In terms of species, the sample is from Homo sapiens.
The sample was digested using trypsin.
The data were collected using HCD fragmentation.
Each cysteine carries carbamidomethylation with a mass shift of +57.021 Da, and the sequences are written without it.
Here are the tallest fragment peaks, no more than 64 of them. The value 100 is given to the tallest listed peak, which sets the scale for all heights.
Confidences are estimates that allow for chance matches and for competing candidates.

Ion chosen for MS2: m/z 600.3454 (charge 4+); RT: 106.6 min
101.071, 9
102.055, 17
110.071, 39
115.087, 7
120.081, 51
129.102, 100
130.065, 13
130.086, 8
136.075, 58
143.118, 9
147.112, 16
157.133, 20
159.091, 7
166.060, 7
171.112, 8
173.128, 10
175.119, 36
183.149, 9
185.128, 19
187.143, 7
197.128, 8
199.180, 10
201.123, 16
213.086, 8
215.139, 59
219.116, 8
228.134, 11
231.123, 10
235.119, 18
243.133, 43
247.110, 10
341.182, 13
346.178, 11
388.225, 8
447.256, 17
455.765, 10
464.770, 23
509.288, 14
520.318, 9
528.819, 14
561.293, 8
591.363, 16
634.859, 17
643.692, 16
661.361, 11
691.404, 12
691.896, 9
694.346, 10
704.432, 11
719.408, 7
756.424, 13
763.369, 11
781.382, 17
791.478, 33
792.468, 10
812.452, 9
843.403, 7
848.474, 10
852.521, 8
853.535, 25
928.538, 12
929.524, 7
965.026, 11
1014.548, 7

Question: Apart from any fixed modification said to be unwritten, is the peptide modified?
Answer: No modifications to list.

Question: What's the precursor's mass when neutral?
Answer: Taking the proton mass 1.00728 off the m/z and then multiplying by 4 gives 2397.352 Da.

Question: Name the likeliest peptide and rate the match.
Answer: LEVKPHALELPDKHSLAFVVR, 99%

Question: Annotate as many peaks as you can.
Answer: [(175.12, "y1"), (520.32, "y4"), (591.36, "y5"), (704.43, "y6"), (791.48, "y7"), (928.54, "y8"), (464.77, "y8++"), (528.82, "y9++"), (634.86, "y11++"), (691.40, "y12++"), (812.45, "y14++"), (965.03, "y17++"), (643.69, "y17+++"), (719.41, "y19+++"), (243.13, "b2"), (388.23, "b7++"), (509.29, "b9++"), (455.77, "y8-H2O++"), (215.14, "a2"), (157.13, "internal AL-CO"), (173.13, "internal SL-CO"), (185.13, "internal AL"), (201.12, "internal SL"), (213.09, "internal PD"), (235.12, "internal PH"), (341.18, "internal PDK"), (661.36, "internal PHALEL"), (102.06, "imm. E"), (110.07, "imm. H"), (120.08, "imm. F")]

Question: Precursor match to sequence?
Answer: Calculation gives m/z 600.3456, hence an error of -0.3 ppm.